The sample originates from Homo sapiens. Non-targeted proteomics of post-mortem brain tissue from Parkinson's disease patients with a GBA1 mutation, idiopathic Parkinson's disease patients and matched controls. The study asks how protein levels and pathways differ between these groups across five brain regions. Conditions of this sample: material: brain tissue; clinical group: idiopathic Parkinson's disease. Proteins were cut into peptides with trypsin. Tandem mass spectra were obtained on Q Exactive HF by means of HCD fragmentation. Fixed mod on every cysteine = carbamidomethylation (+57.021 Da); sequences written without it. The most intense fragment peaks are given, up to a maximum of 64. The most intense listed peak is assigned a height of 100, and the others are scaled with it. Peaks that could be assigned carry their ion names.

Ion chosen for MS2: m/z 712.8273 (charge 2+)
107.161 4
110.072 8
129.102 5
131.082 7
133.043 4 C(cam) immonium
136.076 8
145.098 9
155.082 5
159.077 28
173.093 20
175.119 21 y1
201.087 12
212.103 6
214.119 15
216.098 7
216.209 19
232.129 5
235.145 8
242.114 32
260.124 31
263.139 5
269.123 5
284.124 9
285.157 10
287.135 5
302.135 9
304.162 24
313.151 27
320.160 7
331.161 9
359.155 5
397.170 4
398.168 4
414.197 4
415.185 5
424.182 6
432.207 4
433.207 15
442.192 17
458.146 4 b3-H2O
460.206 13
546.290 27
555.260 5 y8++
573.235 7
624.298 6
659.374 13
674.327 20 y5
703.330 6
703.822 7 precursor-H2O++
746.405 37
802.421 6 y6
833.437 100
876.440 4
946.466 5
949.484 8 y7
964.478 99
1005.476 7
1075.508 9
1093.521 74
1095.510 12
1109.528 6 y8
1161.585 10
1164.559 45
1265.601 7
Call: EWCFKPCEIR (very likely)
Modifications: only the fixed ones
Formula: C63H93N17O17S2
Calculated monoisotopic mass: 1423.6377 Da
Precursor mass error: +1.7 ppm
Share of listed intensity explained: 8%
Protein match: Guanine deaminase (GDA, Q9Y2T3)
Protein positions: 57-66
Organism: Homo sapiens
Measured neutral mass: 1423.640 Da
Likely interfering peptide: TGTAEMSSILEER (2+), giving b2 = 159.077, b3 = 260.124, y2 = 304.162, b4 = 331.161, b5 = 460.206, y4 = 546.290, y5 = 659.374, y6 = 746.405, y7 = 833.437, y8 = 964.478, y9 = 1093.521, y10 = 1164.559, y11 = 1265.601